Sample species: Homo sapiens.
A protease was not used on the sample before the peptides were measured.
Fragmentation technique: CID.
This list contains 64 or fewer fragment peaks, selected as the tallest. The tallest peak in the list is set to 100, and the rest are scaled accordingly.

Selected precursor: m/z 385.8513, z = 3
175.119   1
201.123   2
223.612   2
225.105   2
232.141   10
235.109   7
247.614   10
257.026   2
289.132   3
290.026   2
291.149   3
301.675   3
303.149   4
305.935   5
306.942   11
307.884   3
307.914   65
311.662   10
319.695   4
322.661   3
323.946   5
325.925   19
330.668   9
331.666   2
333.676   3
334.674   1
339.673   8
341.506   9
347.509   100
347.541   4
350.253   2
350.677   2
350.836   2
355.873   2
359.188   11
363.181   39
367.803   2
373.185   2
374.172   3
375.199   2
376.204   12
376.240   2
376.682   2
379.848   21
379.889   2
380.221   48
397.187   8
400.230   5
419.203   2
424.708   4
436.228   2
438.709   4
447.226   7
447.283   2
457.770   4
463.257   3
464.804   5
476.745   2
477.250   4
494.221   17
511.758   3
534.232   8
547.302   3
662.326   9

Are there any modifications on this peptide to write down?
None.

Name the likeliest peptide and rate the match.
DFRDKMMGR
Confidence: very strong, 99%

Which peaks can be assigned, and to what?
y1 at 175.119, y2 at 232.141, y3 at 363.181, y4 at 494.221, y4++ at 247.614, y5++ at 311.662, y7++ at 447.226, y8+++ at 347.509, b3 at 419.203, b4 at 534.232, b5 at 662.326, b5++ at 331.666, b6++ at 397.187, y5-NH3++ at 303.149, y7-NH3++ at 438.709, y8-H2O++ at 511.758, b5-H2O++ at 322.661, a2 at 235.109, parent-H2O+++ at 379.848, internal RDK at 400.230, internal FRDK at 547.302